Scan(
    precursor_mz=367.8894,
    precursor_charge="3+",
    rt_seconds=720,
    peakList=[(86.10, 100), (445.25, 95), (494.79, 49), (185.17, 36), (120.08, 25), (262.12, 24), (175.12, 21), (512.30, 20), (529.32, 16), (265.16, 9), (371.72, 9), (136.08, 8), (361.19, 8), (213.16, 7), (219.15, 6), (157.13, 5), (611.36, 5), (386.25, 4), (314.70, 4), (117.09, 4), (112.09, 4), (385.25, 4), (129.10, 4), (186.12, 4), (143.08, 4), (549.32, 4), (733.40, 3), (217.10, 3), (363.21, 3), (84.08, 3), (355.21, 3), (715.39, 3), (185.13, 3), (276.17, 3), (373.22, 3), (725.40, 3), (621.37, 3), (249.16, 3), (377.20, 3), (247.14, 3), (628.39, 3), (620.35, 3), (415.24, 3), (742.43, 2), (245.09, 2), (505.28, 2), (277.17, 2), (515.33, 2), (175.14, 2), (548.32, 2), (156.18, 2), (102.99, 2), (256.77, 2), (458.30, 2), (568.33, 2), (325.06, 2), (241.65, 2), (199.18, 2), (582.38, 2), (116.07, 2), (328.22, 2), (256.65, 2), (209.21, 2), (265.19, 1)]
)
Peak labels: imm L/I = 86.10; y7++ = 445.25; y8++ = 494.79; a2 = 185.17; imm F = 120.08; int(FN) = 262.12; y1 = 175.12; y4-NH3 = 512.30; y4 = 529.32; y4++ = 265.16; y6++ = 371.72; int(VFN) = 361.19; b2 = 213.16; int(VF-CO) = 219.15; y5-NH3 = 611.36; y5++ = 314.70; imm R-NH3 = 112.09; y6-NH3++ = 363.21; int(PTR) = 355.21; y6-NH3 = 725.40; int(VF) = 247.14; y5 = 628.39; y3-NH3 = 415.24; y6 = 742.43; y4-NH3++ = 256.65
Likeliest peptide: LVFNVPTRR
ID confidence: low
Other possibilities: IVFNVPTRR (low)
I/L variants: identical fragment masses.

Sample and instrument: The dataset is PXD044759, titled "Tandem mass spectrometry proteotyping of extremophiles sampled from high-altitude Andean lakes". Cleaved with trypsin. MS instrument: Q Exactive HF.